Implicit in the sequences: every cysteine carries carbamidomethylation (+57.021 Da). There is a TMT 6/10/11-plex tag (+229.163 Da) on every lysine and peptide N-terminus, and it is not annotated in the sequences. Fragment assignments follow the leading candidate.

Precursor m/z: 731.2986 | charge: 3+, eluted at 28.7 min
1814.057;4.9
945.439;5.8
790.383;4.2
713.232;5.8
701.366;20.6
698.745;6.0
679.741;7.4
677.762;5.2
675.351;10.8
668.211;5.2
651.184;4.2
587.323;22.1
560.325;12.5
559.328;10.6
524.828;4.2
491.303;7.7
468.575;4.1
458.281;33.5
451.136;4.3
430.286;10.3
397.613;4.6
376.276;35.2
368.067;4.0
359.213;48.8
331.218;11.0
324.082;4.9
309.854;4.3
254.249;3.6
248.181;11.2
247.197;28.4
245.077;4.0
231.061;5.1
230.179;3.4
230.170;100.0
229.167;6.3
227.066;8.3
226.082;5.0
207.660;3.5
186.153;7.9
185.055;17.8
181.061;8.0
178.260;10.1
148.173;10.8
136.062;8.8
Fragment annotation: 376.276 y1; 491.303 y2; 359.213 b1; 458.281 b2; 587.323 b3; 701.366 b4; 945.439 b6; 560.325 y3-98; 675.351 y4-98; 790.383 y5-98; 331.218 a1; 430.286 a2; 559.328 a3; 227.066 ED-18 internal; 231.061 DD internal; 245.077 ED internal; 230.170 intact tag
Best hit: EVENEDEDDDDS[Phospho]DK
Estimated probability: 0.99
Modifications: phosphorylation on S12
Calculated monoisotopic mass: 2190.8731 Da
Precursor error: +0.4 ppm
Cleavages seen: 7 of 13
Species: Homo sapiens

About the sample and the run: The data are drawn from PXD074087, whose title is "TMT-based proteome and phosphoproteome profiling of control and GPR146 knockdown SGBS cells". Organism: Homo sapiens. Urea lysis, TCEP/chloroacetamide, Lys-C/trypsin digestion, HLB desalting; TiO2 phosphopeptide enrichment; TMT6plex labelling, pooling, high-pH RP fractionation; nLC1000 with 50 cm EasySpray C18, 70 min gradient, Orbitrap Fusion Lumos DDA positive mode, HCD. Conditions of this sample: strain: SGBS; material: preadipocyte cells; extract: TiO2-enriched phosphopeptides; multiplexed conditions: control and GPR146 knockdown, 3 replicates each. The protease used was trypsin. The fragmentation method was HCD, and the measurements were made on Orbitrap Fusion Lumos.